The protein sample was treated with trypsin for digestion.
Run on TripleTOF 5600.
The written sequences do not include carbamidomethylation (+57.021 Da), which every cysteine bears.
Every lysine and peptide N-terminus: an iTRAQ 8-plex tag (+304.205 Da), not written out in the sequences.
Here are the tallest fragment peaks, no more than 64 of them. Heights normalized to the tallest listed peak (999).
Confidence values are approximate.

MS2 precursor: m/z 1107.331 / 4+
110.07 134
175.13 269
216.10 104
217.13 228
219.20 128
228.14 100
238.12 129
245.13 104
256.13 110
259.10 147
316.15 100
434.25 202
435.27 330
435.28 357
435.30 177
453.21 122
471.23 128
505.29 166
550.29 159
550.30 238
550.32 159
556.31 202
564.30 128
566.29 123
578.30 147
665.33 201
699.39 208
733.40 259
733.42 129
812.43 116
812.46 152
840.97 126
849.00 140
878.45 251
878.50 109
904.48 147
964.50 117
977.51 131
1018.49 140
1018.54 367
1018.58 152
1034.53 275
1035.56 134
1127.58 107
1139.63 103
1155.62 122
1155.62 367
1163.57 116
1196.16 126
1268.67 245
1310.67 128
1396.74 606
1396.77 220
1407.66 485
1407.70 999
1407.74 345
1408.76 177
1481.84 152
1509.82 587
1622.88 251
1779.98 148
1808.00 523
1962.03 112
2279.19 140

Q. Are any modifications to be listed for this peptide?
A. Negative.

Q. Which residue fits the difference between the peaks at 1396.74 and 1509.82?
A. Here the gap is 113.08, a match for leucine or isoleucine (L/I) with its residue mass of 113.08.

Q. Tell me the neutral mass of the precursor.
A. 4425.295 Da = 4 × (m/z − 1.00728).

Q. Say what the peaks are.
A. {"y3 +LFR": 435.27, "y4 +D": 550.30, "y5 +D": 665.33, "y7 +NV": 878.45, "y8 +V": 977.51, "y9 +G": 1034.53, "y10 +E": 1163.57, "y12 +PF": 1407.70, "y18 2+": 1018.49, "b1 +E": 434.25, "b2 +A": 505.29, "b4 +LD": 733.40, "b7 +GLD": 1018.54, "b8 +H": 1155.62, "b8 2+": 578.30, "b9 +L": 1268.67, "b10 +Q": 1396.74, "b11 +I": 1509.82, "b12 +L": 1622.88, "b14 +GQ": 1808.00, "b14 2+": 904.48, "b16 +PG": 1962.03, "b21 2+": 1196.16, "a11": 1481.84, "internal TGG": 216.10, "internal PF-CO": 217.13, "internal PF": 245.13, "internal PGT": 256.13, "internal DVT": 316.15, "imm. H": 110.07}

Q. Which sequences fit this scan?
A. EALDGLDHLQILGQPGTTGGLIDVTAEPFEGVNVDDLFR
How sure: 0.99
Runners-up: -

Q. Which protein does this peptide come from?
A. HECT-type E3 ubiquitin transferase (Ahy_B03g062033, A0A444ZT46), residues 2241 to 2279 (other genes whose proteins hold it: 1).

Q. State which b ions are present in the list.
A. b1, b2, b4, b7, b8, b9, b10, b11, b12, b14, b16 and b21.

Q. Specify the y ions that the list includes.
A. y3, y4, y5, y7, y8, y9, y10, y12 and y18.

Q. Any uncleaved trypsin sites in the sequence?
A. Missed sites: 0.